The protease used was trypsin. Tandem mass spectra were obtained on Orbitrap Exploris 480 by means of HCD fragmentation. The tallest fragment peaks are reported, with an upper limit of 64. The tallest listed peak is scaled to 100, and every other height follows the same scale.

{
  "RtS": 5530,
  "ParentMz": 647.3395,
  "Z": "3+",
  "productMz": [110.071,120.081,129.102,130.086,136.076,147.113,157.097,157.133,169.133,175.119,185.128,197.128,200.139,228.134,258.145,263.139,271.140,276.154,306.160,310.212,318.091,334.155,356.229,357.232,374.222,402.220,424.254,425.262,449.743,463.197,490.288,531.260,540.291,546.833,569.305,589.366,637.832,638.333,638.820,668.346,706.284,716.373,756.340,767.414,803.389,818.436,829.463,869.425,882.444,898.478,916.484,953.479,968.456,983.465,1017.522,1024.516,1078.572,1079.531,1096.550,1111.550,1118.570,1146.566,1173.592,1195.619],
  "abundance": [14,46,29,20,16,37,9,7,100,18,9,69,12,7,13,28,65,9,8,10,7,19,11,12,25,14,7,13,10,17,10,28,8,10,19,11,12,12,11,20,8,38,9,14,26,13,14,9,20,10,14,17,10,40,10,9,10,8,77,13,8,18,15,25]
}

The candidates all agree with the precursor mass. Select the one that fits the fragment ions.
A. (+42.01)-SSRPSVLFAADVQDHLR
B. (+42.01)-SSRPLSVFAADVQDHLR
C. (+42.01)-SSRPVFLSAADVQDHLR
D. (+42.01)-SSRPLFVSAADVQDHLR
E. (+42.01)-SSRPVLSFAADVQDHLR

C, i.e. (+42.01)-SSRPVFLSAADVQDHLR. b and y ions with a match: 10 for A, 10 for B, 14 for C, 12 for D and 11 for E.

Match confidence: 99%
Labelled peaks: 110.071 [H immonium], 120.081 [F immonium], 175.119 [y1], 276.154 [b5-H2O²⁺], 425.262 [y3], 449.743 [b8-H2O²⁺], 540.291 [y4], 569.305 [b5], 668.346 [y5], 716.373 [b6], 767.414 [y6], 829.463 [b7], 882.444 [y7], 898.478 [b8-H2O], 916.484 [b8], 953.479 [y8], 1024.516 [y9], 1111.550 [y10], 1173.592 [b11]